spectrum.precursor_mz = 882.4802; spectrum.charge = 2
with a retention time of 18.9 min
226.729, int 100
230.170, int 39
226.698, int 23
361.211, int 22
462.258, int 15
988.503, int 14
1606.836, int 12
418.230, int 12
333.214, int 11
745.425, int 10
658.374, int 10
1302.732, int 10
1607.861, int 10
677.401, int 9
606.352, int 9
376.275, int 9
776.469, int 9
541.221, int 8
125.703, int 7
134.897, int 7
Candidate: [TMT6plex]-MTPVSQDVAETK[TMT6plex]
Posterior probability: 0.99
Calculated mass: 1762.9541 Da
Precursor error: -4.7 ppm
Explained intensity: 48%
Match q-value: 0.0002
Precursor neutral mass: 1762.946 Da
Peak annotations: intact tag 230.170, a(1) 333.214, b(1) 361.211, y(1) 376.275, b(2) 462.258, y(3) 606.352, b(4) 658.374, y(4) 677.401, b(5) 745.425, y(5) 776.469, b(7) 988.503, y(10) 1302.732

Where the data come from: This sample is of Arabidopsis thaliana origin. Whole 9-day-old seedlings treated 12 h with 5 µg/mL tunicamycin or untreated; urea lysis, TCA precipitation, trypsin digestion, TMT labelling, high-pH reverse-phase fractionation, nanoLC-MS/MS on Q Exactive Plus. Proteolysis: trypsin. The peptide ions were fragmented by HCD.